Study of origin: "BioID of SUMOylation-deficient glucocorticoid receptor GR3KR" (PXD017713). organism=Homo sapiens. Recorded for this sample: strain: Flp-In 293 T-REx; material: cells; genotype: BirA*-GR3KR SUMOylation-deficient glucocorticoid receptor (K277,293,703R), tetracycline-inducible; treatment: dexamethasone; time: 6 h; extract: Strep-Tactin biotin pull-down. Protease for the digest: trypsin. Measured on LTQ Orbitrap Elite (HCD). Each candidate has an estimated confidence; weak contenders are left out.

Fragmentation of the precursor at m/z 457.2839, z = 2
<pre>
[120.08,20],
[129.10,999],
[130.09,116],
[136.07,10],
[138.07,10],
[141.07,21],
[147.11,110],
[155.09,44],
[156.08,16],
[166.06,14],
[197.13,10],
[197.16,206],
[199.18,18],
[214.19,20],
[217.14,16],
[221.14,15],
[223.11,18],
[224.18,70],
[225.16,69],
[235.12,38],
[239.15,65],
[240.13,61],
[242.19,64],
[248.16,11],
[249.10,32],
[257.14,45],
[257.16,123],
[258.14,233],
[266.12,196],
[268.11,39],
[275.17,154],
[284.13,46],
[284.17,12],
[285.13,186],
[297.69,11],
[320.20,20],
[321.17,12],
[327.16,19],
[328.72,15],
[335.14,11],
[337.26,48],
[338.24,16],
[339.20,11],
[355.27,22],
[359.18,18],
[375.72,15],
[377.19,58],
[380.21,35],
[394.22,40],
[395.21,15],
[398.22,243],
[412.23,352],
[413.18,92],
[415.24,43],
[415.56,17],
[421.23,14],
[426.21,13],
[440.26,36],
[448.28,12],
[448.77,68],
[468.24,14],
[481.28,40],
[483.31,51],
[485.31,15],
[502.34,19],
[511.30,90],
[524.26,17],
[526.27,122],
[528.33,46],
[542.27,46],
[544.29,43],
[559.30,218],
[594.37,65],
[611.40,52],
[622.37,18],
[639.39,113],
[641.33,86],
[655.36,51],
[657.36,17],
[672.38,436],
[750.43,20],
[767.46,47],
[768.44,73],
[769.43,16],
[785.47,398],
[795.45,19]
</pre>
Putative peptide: KLLFHQK
Match confidence: 99%
Modifications: none | Elemental formula: C44H72N12O9 | Theoretical neutral mass: 912.5545 Da | Explained intensity: 77% | Protein match: Glucocorticoid receptor (NR3C1, P04150) | Location: 771-777 | Organism: Homo sapiens | Precursor neutral mass: 912.553 Da
Fragment ions:
F immonium	120.08
y(1)-H2O	129.10
y(1)-NH3	130.09
y(1)	147.11
a(2)	214.19
b(2)-H2O	224.18
b(2)-NH3	225.16
b(2)	242.19
FH-CO internal	257.14
y(2)-H2O	257.16
y(2)-NH3	258.14
HQ internal	266.12
y(2)	275.17
FH internal	285.13
b(5)++	320.20
b(3)-H2O	337.26
b(3)-NH3	338.24
b(3)	355.27
b(6)-NH3++	375.72
y(3)-H2O	394.22
y(3)-NH3	395.21
LFH internal	398.22
y(3)	412.23
precursor-H2O++	448.28
precursor-NH3++	448.77
b(4)-NH3	485.31
b(4)	502.34
LLFH internal	511.30
LFHQ internal	526.27
y(4)-NH3	542.27
y(4)	559.30
a(5)	611.40
b(5)-NH3	622.37
b(5)	639.39
y(5)-NH3	655.36
y(5)	672.38
b(6)-NH3	750.43
b(6)	767.46
y(6)-NH3	768.44
y(6)	785.47